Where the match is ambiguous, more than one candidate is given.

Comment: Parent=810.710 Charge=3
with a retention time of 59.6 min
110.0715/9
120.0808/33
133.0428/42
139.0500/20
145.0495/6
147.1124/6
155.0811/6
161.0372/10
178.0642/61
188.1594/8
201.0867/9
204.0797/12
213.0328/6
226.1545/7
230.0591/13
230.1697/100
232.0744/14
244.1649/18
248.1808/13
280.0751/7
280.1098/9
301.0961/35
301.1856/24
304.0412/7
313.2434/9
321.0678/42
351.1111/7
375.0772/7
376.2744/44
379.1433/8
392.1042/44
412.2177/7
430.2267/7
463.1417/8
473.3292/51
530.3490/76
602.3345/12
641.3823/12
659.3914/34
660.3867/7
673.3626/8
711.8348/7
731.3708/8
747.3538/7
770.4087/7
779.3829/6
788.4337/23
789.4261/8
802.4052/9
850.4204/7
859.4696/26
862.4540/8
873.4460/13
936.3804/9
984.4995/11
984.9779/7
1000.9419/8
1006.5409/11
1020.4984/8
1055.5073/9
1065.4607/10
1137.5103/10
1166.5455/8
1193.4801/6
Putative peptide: C(+57.02)C(+57.02)AAEDK(+229.16)EAC(+57.02)FAEEGPK(+229.16)
Chance of being right: 99%
Bond coverage: 11 of 16 | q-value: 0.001 | Protein match: Albumin (ALB, P49064) | Organism: Felis catus | Measured neutral mass: 2429.108 Da
Ions assigned: 376.2744 = y1 +K(+229.16) | 473.3292 = y2 +P | 530.3490 = y3 +G | 659.3914 = y4 +E | 788.4337 = y5 +E | 859.4696 = y6 +A | 1006.5409 = y7 +F | 862.4540 = y11(2+) | 984.4995 = y13(2+) +ED | 321.0678 = b2 +C(+57.02)C(+57.02) | 392.1042 = b3 +A | 463.1417 = b4 +A | 641.3823 = y4-18 | 133.0428 = a1 | 155.0811 = internal GP | 201.0867 = internal AE | 204.0797 = internal C(+57.02)A-28 | 232.0744 = internal C(+57.02)A | 379.1433 = internal AC(+57.02)F | 602.3345 = internal EDK(+229.16) | 731.3708 = internal EDK(+229.16)E | 120.0808 = F immonium | 230.1697 = tag ion

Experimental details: The specimen is from Felis catus. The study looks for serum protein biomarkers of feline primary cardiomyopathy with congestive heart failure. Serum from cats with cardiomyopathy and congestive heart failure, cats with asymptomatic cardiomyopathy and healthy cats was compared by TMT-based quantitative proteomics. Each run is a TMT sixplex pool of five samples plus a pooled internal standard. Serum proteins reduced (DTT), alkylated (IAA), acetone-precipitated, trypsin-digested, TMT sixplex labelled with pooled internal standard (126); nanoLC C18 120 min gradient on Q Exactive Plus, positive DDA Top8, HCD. Recorded for this sample: material: serum. Protease for the digest: trypsin.